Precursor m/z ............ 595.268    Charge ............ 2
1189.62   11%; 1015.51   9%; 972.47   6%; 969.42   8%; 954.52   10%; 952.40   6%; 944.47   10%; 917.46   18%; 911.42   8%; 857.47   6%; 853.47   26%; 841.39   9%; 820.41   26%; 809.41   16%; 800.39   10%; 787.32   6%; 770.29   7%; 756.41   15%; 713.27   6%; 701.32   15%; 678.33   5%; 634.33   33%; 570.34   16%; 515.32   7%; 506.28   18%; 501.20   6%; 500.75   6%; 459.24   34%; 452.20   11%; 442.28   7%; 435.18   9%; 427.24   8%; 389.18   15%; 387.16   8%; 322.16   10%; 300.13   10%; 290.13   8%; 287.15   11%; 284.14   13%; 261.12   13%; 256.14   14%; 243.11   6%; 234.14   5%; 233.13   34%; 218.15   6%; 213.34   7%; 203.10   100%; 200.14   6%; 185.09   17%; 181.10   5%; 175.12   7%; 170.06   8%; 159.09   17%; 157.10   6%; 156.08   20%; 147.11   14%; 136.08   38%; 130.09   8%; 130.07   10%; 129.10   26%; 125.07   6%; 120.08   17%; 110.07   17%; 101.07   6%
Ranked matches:
* QWHYDGLSPS (moderate, 75%)
* other (very low, 25%)
Precursor neutral mass: 1188.521 Da
Fragment annotation: {"101.07": "a1", "110.07": "Imm-H", "136.08": "Imm-Y", "159.09": "Imm-W", "185.09": "y2-H2O", "203.10": "y2", "287.15": "a2", "290.13": "y3", "435.18": "b3-NH3", "452.20": "b3", "713.27": "b5-NH3", "770.29": "b6-NH3", "787.32": "b6", "969.42": "b8-H2O"}

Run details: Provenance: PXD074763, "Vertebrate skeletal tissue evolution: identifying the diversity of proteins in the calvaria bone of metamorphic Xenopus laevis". Source species: Xenopus laevis. The study characterises the protein composition of calvaria (frontoparietal) bone from metamorphic Xenopus laevis tadpoles, to compare variation between sister proteins produced by gene duplication. Bone matrix proteins were extracted sequentially with guanidine (E1) and then EDTA (E2) and analysed by shotgun proteomics. Conditions of this sample: material: calvaria bone (frontoparietal); time: stage NF60 (metamorphic tadpole). Proteolysis was carried out with trypsin. Spectrometer: Q Exactive HF-X. Charge deconvolution was applied to those fragments whose charge was readable.